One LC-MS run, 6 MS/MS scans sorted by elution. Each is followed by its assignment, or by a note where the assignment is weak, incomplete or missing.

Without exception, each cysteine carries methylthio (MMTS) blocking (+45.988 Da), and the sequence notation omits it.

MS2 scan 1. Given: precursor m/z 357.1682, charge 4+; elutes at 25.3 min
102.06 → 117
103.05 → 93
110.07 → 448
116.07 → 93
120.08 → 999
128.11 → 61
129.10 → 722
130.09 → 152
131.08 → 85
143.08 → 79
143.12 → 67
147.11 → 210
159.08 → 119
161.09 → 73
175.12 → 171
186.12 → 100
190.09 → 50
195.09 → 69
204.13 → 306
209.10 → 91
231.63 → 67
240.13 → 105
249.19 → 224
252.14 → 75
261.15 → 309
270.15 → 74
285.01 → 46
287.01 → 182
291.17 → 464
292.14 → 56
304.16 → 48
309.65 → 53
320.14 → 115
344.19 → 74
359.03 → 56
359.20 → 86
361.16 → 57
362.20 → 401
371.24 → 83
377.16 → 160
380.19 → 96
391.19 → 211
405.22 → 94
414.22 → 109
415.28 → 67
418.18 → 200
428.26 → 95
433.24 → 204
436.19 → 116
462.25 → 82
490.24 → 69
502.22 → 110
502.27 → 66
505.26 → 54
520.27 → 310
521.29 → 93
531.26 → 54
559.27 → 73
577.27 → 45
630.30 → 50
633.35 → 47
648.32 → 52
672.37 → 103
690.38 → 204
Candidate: FKEEDEKESQ[+0.9840]R, probability 0.40
Neutral mass: 1424.644 Da
Fragment matches:
102.06 → immonium E
120.08 → immonium F
175.12 → y1
304.16 → y2
380.19 → y6-H2O²⁺
391.19 → y3
405.22 → b3
502.22 → y4-H2O
648.32 → y5

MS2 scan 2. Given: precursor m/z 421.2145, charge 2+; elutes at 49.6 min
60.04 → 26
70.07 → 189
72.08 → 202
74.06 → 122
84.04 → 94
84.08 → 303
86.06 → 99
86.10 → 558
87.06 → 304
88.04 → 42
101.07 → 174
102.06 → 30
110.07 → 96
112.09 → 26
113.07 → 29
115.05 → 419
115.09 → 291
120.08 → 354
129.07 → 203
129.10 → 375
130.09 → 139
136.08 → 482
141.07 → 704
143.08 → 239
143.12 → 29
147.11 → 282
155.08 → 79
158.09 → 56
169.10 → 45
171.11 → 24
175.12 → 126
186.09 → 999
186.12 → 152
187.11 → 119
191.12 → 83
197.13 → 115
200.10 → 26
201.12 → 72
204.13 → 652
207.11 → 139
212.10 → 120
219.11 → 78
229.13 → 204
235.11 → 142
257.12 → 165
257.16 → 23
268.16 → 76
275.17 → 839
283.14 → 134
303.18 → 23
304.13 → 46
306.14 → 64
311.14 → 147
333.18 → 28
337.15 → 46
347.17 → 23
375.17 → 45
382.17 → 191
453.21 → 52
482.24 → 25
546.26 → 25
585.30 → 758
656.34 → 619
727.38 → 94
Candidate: GGAAYFAGK, probability 0.99
Mass error: +1.7 ppm
Matched intensity: 75%
Neutral mass: 840.414 Da
Order taken from the database: Y5-F6
Fragment matches:
84.08 → immonium K-NH3
87.06 → a2
101.07 → GA-CO internal
115.05 → b2
115.09 → AA-CO internal
120.08 → immonium F
129.07 → GA internal
129.10 → y1-H2O
130.09 → y1-NH3
136.08 → immonium Y
143.08 → AA internal
147.11 → y1
158.09 → a3
186.09 → b3
186.12 → y2-H2O
187.11 → y2-NH3
191.12 → FA-CO internal
200.10 → GAA internal
204.13 → y2
207.11 → AY-CO internal
219.11 → FA internal
229.13 → a4
235.11 → AY internal
257.12 → b4
257.16 → y3-H2O
275.17 → y3
283.14 → YF-CO internal
306.14 → AAY internal
311.14 → YF internal
382.17 → AYF internal
453.21 → AAYF internal
585.30 → y5
656.34 → y6
727.38 → y7

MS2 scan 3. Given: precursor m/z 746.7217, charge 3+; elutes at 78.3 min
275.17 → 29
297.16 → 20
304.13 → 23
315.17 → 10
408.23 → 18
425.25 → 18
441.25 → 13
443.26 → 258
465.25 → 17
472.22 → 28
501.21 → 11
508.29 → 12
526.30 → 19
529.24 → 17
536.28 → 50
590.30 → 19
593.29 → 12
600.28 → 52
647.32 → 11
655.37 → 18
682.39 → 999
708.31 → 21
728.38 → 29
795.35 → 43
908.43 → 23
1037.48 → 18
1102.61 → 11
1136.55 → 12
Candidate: KVFKPSQGMVVEISN[+0.9840]GNTSSK, probability 0.85
Mass error: +3.2 ppm
Matched intensity: 8%
Neutral mass: 2237.143 Da
Order taken from the database: K1-V10, G16-K21
Fragment matches:
593.29 → y6
708.31 → y7
795.35 → y8
908.43 → y9
1037.48 → y10
1102.61 → b10
1136.55 → y11

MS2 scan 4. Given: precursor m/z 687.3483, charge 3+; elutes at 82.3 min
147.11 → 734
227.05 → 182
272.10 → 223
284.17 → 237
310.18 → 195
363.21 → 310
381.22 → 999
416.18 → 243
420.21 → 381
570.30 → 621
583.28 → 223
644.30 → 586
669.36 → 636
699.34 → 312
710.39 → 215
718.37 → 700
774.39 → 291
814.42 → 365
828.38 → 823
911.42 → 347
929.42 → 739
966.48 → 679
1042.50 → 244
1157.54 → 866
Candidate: RAQVDEETLDKFM[+15.9949]VPHK with an M+1 precursor, probability 0.99
Matched intensity: 60%
Neutral mass: 2059.023 Da (M+1 peak)
Order taken from the database: R1-D5, F12-V14
Fragment matches:
147.11 → y1
284.17 → y2
363.21 → y3-H2O
381.22 → y3
570.30 → b5
699.34 → b6
710.39 → y6-CH4SO
774.39 → y6
828.38 → b7
911.42 → b8-H2O
929.42 → b8
1042.50 → b9
1157.54 → b10

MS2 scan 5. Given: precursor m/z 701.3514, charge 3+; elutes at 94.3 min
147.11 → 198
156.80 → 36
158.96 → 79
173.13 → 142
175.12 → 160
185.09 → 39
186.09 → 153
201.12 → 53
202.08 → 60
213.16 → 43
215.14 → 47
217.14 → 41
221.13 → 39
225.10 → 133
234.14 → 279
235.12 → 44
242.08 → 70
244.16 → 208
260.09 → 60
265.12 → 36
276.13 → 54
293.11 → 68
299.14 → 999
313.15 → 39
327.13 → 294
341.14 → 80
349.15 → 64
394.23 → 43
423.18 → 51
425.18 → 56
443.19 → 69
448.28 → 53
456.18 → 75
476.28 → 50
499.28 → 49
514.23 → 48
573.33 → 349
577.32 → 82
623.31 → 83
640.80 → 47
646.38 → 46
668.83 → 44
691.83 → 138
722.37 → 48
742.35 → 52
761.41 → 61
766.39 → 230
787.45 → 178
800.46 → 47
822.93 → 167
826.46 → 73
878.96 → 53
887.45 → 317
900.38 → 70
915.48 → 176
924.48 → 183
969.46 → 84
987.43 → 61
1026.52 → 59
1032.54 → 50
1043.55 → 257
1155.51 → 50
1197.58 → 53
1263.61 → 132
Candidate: YYELGNRGDGTSPIETISK with an M+2 precursor, probability 0.99
Matched intensity: 47%
Neutral mass: 2101.032 Da (M+2 peak)
Order taken from the database: G5-D9, G10-S12, P13-I14, T16-I17
Fragment matches:
147.11 → y1
173.13 → IS-CO internal
185.09 → SP internal
201.12 → IS internal
215.14 → TI internal
234.14 → y2
265.12 → YE-CO internal
293.11 → YE internal
299.14 → a2
327.13 → b2
394.23 → y7²⁺
448.28 → y4
456.18 → b3
577.32 → y5
766.39 → y15²⁺
787.45 → y7
822.93 → y16²⁺
887.45 → y17²⁺
1032.54 → y10

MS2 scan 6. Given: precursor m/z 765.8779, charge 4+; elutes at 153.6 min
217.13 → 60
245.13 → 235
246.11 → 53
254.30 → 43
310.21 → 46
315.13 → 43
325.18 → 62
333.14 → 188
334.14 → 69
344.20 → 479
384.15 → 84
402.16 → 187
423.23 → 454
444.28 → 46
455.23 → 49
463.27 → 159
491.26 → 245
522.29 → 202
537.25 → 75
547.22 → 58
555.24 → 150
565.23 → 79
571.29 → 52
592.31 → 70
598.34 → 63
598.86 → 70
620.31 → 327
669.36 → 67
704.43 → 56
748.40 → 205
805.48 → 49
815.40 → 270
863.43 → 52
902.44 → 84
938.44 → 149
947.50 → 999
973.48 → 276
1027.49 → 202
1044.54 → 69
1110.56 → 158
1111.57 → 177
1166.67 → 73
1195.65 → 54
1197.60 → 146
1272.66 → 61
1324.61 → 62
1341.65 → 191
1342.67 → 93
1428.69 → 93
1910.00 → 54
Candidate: FKDLN[+0.9840]SFLDDQPKDPNLVASPFGGYFK, probability 0.35; or FKDLNSFLDDQ[+0.9840]PKDPNLVASPFGGYFK, probability 0.10
Same sequence; the site is what is uncertain.
Neutral mass: 3059.482 Da
Fragment matches under the best match:
571.29 → y5
815.40 → y7
902.44 → y8
938.44 → b16²⁺
973.48 → y9
1324.61 → b11

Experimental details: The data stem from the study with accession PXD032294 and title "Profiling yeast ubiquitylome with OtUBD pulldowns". The sample was obtained from Saccharomyces cerevisiae. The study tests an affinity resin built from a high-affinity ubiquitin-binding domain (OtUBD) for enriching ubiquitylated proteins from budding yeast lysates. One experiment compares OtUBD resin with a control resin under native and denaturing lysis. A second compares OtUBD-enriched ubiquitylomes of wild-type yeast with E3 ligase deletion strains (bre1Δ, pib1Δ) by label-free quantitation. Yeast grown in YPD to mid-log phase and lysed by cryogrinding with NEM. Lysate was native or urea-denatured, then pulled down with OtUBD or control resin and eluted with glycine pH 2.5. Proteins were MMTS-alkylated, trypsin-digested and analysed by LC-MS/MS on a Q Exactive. Conditions of this sample: material: whole cell lysate, affinity pulldown eluate; medium: YPD; time: mid-exponential phase. Cleavage enzyme: trypsin. For these measurements the instrument was Q Exactive.